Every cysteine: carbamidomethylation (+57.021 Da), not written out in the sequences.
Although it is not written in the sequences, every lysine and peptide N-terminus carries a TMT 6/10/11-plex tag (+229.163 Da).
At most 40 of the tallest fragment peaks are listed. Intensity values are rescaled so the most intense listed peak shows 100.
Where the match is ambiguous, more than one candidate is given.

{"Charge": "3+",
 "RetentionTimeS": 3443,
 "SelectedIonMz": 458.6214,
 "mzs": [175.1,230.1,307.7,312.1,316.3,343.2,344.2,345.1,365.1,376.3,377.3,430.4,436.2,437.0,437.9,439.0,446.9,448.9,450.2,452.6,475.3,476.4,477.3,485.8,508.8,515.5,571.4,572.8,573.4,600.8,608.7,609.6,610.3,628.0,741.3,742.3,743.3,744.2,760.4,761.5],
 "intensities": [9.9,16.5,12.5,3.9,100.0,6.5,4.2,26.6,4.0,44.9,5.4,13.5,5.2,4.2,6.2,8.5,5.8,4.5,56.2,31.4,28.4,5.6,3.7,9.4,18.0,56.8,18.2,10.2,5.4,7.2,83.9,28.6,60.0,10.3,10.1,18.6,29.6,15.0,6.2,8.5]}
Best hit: DILGDRVK (more likely than not, 80%) / LGDLDRVK (less likely, 20%)
The evidence is split between these peptides.
Explained peaks (top candidate):
| m/z | ion |
|---|---|
| 376.3 | y1 |
| 475.3 | y2 |
| 316.3 | y3^2+ |
| 515.5 | y7^2+ |
| 345.1 | b1 |
| 571.4 | b3 |
| 743.3 | b5 |
| 450.2 | b6^2+ |
| 610.3 | b4-18 |
| 452.6 | precursor-18^3+ |
| 377.3 | y1 13C |
| 476.4 | y2 13C |
| 744.2 | b5 13C |

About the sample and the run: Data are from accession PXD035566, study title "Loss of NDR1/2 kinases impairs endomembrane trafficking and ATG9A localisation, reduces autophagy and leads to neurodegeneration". Taxon: Mus musculus. Recorded for this sample: strain: C57BL/6J background; material: hippocampus; time: postnatal day 20; extract: total proteome (phospho-enrichment flow-through), high-pH reversed-phase fraction; tmt mix: 5 control and 5 Ndr1/2 double knockout hippocampi; fraction: high-pH fraction 4. The enzyme used for digestion was trypsin. Mass spectrometer Orbitrap Eclipse, fragmentation CID. MS2 resolution: low (0.5 m/z tolerance).